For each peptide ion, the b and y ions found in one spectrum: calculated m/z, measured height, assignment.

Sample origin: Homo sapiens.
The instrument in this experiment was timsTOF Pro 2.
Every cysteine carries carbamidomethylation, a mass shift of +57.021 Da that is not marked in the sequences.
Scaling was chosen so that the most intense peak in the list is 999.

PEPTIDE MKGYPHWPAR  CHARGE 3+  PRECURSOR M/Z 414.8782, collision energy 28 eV
(317.164, 163) "b3"
(333.677, 209) "y5(2+)"
(343.209, 999) "y3"
(480.228, 163) "b4"
(492.246, 441) "y8(2+)"
(499.239, 310) "b8(2+)"
(529.288, 991) "y4"
(666.347, 558) "y5"
(763.400, 364) "y6"
(926.463, 77) "y7"
(983.485, 310) "y8"

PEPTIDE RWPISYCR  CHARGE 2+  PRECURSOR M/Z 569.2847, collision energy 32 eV
(343.188, 860) "b2"
(553.325, 338) "b4"
(585.245, 599) "y4"
(640.357, 784) "b5"
(698.329, 200) "y5"
(795.382, 369) "y6"
(803.420, 353) "b6"
(963.451, 338) "b7"
(981.461, 999) "y7"

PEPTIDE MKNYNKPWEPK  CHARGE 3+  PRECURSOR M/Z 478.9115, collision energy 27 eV
(244.166, 206) "y2"
(328.674, 460) "y5(2+)"
(374.186, 190) "b3"
(390.197, 650) "b6(2+)"
(449.743, 824) "y7(2+)"
(537.249, 999) "b4"
(559.287, 349) "y4"
(588.296, 159) "y9(2+)"
(596.284, 809) "b9(2+)"
(652.343, 396) "y10(2+)"
(656.340, 761) "y5"
(779.387, 159) "b6"
(898.478, 159) "y7"
(1175.584, 983) "y9"

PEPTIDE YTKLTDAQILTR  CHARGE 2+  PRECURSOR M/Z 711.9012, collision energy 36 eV
(276.167, 999) "y2"
(393.213, 219) "b3"
(506.297, 406) "b4"
(607.345, 281) "b5"
(630.393, 375) "y5"
(701.430, 208) "y6"
(816.457, 614) "y7"
(917.505, 416) "y8"
(1030.589, 572) "y9"
(1158.684, 114) "y10"

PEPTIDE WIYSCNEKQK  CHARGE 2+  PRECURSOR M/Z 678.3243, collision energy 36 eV
(300.171, 999) "b2"
(403.266, 513) "y3"
(463.234, 723) "b3"
(532.309, 368) "y4"
(806.383, 460) "y6"
(893.415, 631) "y7"
(1056.478, 855) "y8"
(1081.477, 276) "b8"
(1169.562, 447) "y9"
(1209.536, 565) "b9"

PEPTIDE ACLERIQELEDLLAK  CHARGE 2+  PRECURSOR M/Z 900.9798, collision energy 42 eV
(331.234, 397) "y3"
(444.318, 768) "y4"
(559.345, 141) "y5"
(688.388, 756) "y6"
(743.387, 577) "b6"
(871.445, 999) "b7"
(930.514, 435) "y8"
(1000.488, 692) "b8"
(1113.572, 307) "b9"
(1242.615, 141) "b10"
(1327.758, 154) "y11"
(1357.642, 423) "b11"
(1470.726, 256) "b12"
(1569.885, 384) "y13"
(1583.810, 563) "b13"
(1654.847, 435) "b14"

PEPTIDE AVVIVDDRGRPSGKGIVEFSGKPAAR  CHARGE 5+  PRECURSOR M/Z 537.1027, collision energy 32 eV
(270.181, 61) "b3"
(300.185, 91) "y6(2+)"
(317.193, 124) "y3"
(343.701, 174) "y7(2+)"
(414.246, 999) "y4"
(417.235, 209) "y8(2+)"
(481.756, 87) "y9(2+)"
(531.291, 87) "y10(2+)"
(542.341, 225) "y5"
(599.362, 397) "y6"
(633.352, 45) "b12(2+)"
(661.862, 95) "b13(2+)"
(686.394, 594) "y7"
(712.388, 49) "b7"
(725.910, 130) "b14(2+)"
(833.463, 142) "y8"
(962.505, 148) "y9"
(998.552, 22) "b19(2+)"
(1042.068, 49) "b20(2+)"
(1061.574, 95) "y10"
(1100.583, 51) "y21(2+)"
(1231.679, 55) "y12"

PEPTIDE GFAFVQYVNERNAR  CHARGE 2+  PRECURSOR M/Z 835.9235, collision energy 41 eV
(276.134, 860) "b3"
(360.199, 169) "y3"
(423.203, 184) "b4"
(516.300, 538) "y4"
(912.461, 154) "b8"
(1021.517, 353) "y8"
(1149.576, 999) "y9"
(1311.648, 338) "b11"
(1496.728, 369) "b13"

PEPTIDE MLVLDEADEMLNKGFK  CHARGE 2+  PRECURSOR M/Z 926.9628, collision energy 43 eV
(245.132, 383) "b2"
(344.200, 999) "b3"
(351.203, 450) "y3"
(457.284, 200) "b4"
(479.298, 383) "y4"
(572.311, 932) "b5"
(593.341, 649) "y5"
(837.465, 733) "y7"
(887.418, 183) "b8"
(966.508, 633) "y8"
(1016.461, 866) "b9"
(1081.535, 200) "y9"
(1152.572, 183) "y10"
(1281.614, 766) "y11"
(1396.641, 166) "y12"
(1509.725, 166) "y13"

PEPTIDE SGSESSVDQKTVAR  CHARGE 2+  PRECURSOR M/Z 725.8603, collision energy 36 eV
(345.224, 321) "y3"
(361.135, 110) "b4"
(446.272, 999) "y4"
(535.199, 257) "b6"
(574.367, 467) "y5"
(634.268, 504) "b7"
(702.426, 412) "y6"
(817.453, 651) "y7"
(877.353, 110) "b9"
(916.521, 284) "y8"
(1003.553, 449) "y9"
(1005.448, 101) "b10"
(1090.585, 92) "y10"
(1106.496, 183) "b11"
(1205.564, 238) "b12"
(1219.628, 348) "y11"
(1276.602, 431) "b13"

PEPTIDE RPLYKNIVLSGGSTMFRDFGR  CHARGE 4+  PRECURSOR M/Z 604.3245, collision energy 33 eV
(367.245, 229) "b3"
(443.269, 541) "b7(2+)"
(494.236, 500) "y4"
(530.309, 999) "b4"
(615.788, 500) "y11(2+)"
(658.404, 874) "b5"
(659.304, 999) "y12(2+)"
(715.846, 437) "y13(2+)"
(765.380, 583) "y14(2+)"
(772.446, 479) "b6"
(809.443, 479) "b15(2+)"
(885.531, 208) "b7"

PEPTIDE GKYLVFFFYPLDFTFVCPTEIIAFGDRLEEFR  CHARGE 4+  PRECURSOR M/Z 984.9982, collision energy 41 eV
(322.187, 400) "y2"
(425.233, 90) "y6(2+)"
(451.230, 172) "y3"
(462.271, 179) "b4"
(561.340, 572) "b5"
(708.408, 179) "b6"
(733.394, 158) "y12(2+)"
(745.890, 76) "b12(2+)"
(848.439, 172) "y14(2+)"
(849.458, 372) "y6"
(855.476, 152) "b7"
(869.948, 83) "b14(2+)"
(896.965, 999) "y15(2+)"
(943.482, 193) "b15(2+)"
(976.980, 689) "y16(2+)"
(1002.545, 448) "b8"
(1026.515, 785) "y17(2+)"
(1100.049, 820) "y18(2+)"
(1150.573, 413) "y19(2+)"
(1165.608, 269) "b9"
(1224.107, 158) "y20(2+)"
(1281.620, 358) "y21(2+)"
(1338.162, 324) "y22(2+)"
(1386.689, 76) "y23(2+)"
(1468.220, 234) "y24(2+)"
(1490.772, 282) "b12"

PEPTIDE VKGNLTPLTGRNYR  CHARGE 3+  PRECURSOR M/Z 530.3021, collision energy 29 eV
(333.178, 357) "y5(2+)"
(383.701, 235) "y6(2+)"
(488.770, 357) "y8(2+)"
(539.294, 349) "y9(2+)"
(595.836, 560) "y10(2+)"
(652.857, 97) "y11(2+)"
(681.368, 999) "y12(2+)"
(745.415, 398) "y13(2+)"
(976.532, 463) "y8"
(1077.580, 122) "y9"

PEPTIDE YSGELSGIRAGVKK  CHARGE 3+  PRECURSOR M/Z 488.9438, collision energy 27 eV
(275.208, 383) "y2"
(414.774, 452) "y8(2+)"
(458.290, 363) "y9(2+)"
(482.248, 205) "b9(2+)"
(514.832, 540) "y10(2+)"
(579.354, 164) "y11(2+)"
(607.864, 999) "y12(2+)"
(651.380, 848) "y13(2+)"
(658.436, 198) "y6"
(828.541, 89) "y8"
(915.573, 157) "y9"
(1028.657, 157) "y10"